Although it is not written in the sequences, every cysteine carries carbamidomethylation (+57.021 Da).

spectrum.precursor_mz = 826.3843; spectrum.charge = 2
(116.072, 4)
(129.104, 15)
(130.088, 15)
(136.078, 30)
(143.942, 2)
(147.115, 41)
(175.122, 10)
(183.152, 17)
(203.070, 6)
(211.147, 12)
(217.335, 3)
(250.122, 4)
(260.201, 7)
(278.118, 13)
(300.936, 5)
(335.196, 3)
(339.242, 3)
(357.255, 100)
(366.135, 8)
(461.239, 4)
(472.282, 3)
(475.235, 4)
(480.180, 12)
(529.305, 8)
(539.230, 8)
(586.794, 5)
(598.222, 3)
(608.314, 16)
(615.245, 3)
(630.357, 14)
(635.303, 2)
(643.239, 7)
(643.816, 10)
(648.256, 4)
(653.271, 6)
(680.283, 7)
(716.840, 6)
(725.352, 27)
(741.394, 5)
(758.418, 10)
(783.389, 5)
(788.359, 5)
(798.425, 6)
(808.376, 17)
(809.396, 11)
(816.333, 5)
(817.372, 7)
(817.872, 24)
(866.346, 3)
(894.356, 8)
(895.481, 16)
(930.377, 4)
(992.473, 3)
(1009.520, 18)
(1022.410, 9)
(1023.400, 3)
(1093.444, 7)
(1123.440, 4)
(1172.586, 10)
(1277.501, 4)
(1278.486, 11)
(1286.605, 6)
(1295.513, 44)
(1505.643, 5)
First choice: SDYNYNHQTGDPIK
How sure: 99%
Formula: C71H102N20O26 | Calculated mass: 1650.7274 Da | Share of listed intensity explained: 78% | Bond coverage: 12 of 13 | Protein match: Lipoteichoic acid synthase (ltaSB, A0A1D2LX46) | Position in protein: 637-650
Fragment annotation: 129.104 [y1-H2O], 130.088 [y1-NH3], 136.078 [Imm-Y], 147.115 [y1], 183.152 [internal PI-CO], 203.070 [b2], 211.147 [internal PI], 250.122 [internal YN-CO], 260.201 [y2], 278.118 [internal YN], 339.242 [y3-H2O], 357.255 [y3], 366.135 [b3], 472.282 [y4], 480.180 [b4], 529.305 [y5], 586.794 [y10++], 615.245 [a5], 630.357 [y6], 635.303 [y11-NH3++], 643.239 [b5], 643.816 [y11++], 648.256 [b11++], 716.840 [y12-NH3++], 725.352 [y12++], 741.394 [y7-NH3], 758.418 [y7], 817.372 [parent-H2O++], 817.872 [parent-NH3++], 894.356 [b7], 895.481 [y8], 1009.520 [y9], 1022.410 [b8], 1172.586 [y10], 1277.501 [b11-H2O], 1278.486 [b11-NH3], 1295.513 [b11], 1505.643 [b13]

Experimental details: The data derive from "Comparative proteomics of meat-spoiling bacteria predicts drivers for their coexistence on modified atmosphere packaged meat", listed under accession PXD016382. Proteins were digested with trypsin. Acquired on Q Exactive HF-X with HCD.